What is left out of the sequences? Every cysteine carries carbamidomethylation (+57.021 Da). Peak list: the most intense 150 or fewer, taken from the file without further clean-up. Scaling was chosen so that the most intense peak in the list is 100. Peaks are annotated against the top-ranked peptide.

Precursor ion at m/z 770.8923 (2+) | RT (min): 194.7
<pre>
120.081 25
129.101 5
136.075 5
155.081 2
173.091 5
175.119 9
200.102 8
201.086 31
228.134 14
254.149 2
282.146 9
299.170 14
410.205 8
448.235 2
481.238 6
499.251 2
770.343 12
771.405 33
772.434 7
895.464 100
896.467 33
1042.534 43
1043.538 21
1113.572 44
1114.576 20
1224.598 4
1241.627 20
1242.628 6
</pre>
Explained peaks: [(895.464, "y(7)"), (1113.572, "y(9)"), (1042.534, "y(8)"), (896.467, "y(7) 13C"), (201.086, "b(2)"), (120.081, "imm. F"), (1043.538, "y(8) 13C"), (1114.576, "y(9) 13C"), (1241.627, "y(10)"), (299.170, "AVQ internal"), (228.134, "VQ internal"), (175.119, "y(1)"), (282.146, "b(3)-H2O"), (200.102, "QA internal"), (410.205, "b(4)-H2O"), (481.238, "b(5)-H2O"), (1242.628, "y(10) 13C"), (173.091, "a(2)"), (136.075, "imm. Y"), (1224.598, "y(10)-NH3"), (448.235, "y(7)²⁺"), (499.251, "b(5)")]
Shortlist: {"EAVQAFPELYFAR": "99%"}
Modified residues: none; Chemical formula: C73H105N17O20; Calculated mass: 1539.7722 Da; Bonds covered: 6 of 12; From protein: OLD protein-like TOPRIM domain-containing protein (PP_3680, Q88GP0); Taxon: Pseudomonas putida; Order not shown by the fragments: E1-A2, P7-A12

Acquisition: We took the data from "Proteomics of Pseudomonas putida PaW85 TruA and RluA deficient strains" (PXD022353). The origin of the sample is Pseudomonas putida KT2440. The sample: strain: PaW85 (KT2440 isogenic); material: whole cells; genotype: truA deletion; medium: M9 glucose + casamino acids; time: mid-log phase. The proteins underwent trypsin digestion. Instrument for these spectra: LTQ Orbitrap XL.